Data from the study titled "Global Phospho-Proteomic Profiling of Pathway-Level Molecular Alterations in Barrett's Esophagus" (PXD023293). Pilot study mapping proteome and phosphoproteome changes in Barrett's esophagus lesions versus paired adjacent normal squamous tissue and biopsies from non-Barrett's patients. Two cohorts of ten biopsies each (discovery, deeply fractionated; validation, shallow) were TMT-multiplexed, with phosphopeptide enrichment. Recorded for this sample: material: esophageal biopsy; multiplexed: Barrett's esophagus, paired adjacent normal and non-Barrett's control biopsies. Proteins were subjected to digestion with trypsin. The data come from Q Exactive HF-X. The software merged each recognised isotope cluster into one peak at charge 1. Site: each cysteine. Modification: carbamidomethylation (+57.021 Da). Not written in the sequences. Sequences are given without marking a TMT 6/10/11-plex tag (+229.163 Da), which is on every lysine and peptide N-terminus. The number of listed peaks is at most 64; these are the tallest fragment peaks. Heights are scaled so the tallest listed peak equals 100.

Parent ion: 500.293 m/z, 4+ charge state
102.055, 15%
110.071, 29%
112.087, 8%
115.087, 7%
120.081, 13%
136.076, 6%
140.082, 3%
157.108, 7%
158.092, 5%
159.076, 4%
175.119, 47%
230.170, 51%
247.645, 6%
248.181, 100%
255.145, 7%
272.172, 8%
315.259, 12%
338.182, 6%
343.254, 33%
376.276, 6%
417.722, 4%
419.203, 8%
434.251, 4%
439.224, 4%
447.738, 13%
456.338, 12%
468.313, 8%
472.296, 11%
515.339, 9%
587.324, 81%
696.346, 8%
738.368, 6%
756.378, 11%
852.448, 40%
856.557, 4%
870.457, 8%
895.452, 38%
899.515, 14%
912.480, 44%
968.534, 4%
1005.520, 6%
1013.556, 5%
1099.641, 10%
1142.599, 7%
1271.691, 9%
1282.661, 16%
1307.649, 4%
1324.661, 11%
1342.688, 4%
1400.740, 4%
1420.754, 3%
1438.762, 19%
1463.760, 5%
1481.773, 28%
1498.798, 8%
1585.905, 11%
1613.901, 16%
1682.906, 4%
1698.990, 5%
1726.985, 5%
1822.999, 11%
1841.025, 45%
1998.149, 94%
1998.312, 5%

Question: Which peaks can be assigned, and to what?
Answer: 175.119: y1+, 272.172: y2+, 856.557: y5+, 1099.641: y7+, 1271.691: y9+, 1400.740: y10+, 899.515: b6+, 1013.556: b7+, 1142.599: b8+, 1613.901: b10+, 1726.985: b11+, 157.108: y1-H2O+, 158.092: y1-NH3+, 255.145: y2-NH3+, 468.313: b2-NH3+, 1585.905: a10+, 1698.990: a11+, 1998.149: p+, 102.055: Imm-E, 112.087: Imm-R-NH3, 230.170: intact tag

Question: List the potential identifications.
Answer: VRIEGDNENKLPR (0.99)

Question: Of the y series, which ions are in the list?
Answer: y1, y2, y5, y7, y9 and y10.

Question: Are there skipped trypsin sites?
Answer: 2 altogether: after R2 and K10.

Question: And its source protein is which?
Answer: RNA-binding protein FXR1 (FXR1, P51114), residues 316 to 328.